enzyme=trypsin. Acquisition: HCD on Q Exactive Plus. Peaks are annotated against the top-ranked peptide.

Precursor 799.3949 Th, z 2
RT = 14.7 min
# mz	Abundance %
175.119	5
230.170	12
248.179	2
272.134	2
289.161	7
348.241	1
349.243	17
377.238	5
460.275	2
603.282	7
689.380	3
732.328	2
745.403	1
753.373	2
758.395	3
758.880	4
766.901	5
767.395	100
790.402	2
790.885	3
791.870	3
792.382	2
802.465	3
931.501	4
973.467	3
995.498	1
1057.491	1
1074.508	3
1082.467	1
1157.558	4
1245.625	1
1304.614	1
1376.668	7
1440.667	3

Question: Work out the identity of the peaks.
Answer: y1 +R at 175.119 | y2 +N at 289.161 | y5 +GQE at 603.282 | y6 +E at 732.328 | y8 +QI at 973.467 | y9 +T at 1074.508 | b1 +[TMT6plex]-F at 377.238 | b4 +M[Oxidation]TQ at 753.373 | b6 +IE at 995.498 | y2-NH3 at 272.134 | y9-NH3 at 1057.491 | y10-CH4SO at 1157.558 | b2-CH4SO at 460.275 | b4-CH4SO at 689.380 | b5-CH4SO at 802.465 | b6-CH4SO at 931.501 | b9-CH4SO at 1245.625 | a1 at 349.243 | precursor-CH4SO++ at 767.395 | precursor-NH3++ at 790.885 | tag ion at 230.170

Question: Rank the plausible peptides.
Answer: [TMT6plex]-FM[Oxidation]TQIEGQENR [99%]

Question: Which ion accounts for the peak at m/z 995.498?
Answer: The peak at m/z 995.498 comes from b6, that is, the first 6 residues (FMTQIE), charge 1+.

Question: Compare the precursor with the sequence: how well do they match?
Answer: Theoretical m/z = 799.3957, thus error = -1.0 ppm.

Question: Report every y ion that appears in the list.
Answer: y1, y2, y5, y6, y8 and y9.